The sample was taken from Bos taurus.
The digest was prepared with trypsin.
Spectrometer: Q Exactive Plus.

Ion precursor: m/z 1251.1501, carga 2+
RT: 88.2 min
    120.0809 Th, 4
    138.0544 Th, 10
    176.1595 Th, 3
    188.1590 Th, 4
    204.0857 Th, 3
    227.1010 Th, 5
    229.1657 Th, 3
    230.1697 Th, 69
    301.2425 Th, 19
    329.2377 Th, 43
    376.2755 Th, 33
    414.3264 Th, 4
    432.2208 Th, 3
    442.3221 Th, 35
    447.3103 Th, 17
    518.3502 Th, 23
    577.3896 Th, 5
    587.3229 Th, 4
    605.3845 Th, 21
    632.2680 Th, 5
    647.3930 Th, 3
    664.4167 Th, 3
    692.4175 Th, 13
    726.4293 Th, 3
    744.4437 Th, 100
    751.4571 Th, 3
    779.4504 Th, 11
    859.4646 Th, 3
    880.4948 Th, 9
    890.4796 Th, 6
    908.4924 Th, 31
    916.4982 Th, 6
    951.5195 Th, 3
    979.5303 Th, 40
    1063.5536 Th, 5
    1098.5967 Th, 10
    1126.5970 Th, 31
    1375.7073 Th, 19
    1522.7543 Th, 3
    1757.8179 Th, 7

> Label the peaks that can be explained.
376.2755 [y1 +K(+229.16)]; 447.3103 [y2 +A]; 518.3502 [y3 +A]; 647.3930 [y4 +E]; 744.4437 [y5 +P]; 859.4646 [y6 +D]; 916.4982 [y7 +G]; 1063.5536 [y8 +F]; 1375.7073 [y11 +PTN]; 329.2377 [b1 +(+229.16)-V]; 442.3221 [b2 +L]; 605.3845 [b3 +Y]; 692.4175 [b4 +S]; 779.4504 [b5 +S]; 908.4924 [b6 +E]; 979.5303 [b7 +A]; 1126.5970 [b8 +F]; 726.4293 [y5-H2O]; 890.4796 [b6-H2O]; 301.2425 [a1]; 414.3264 [a2]; 577.3896 [a3]; 751.4571 [a5]; 880.4948 [a6]; 1098.5967 [a8]; 227.1010 [int(PE)]; 632.2680 [int(PTNFGD)]; 120.0809 [F immonium]; 230.1697 [tag ion]

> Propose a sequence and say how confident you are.
(+229.16)-VLYSSEAFPTNFGDPEAAK(+229.16), probability 0.99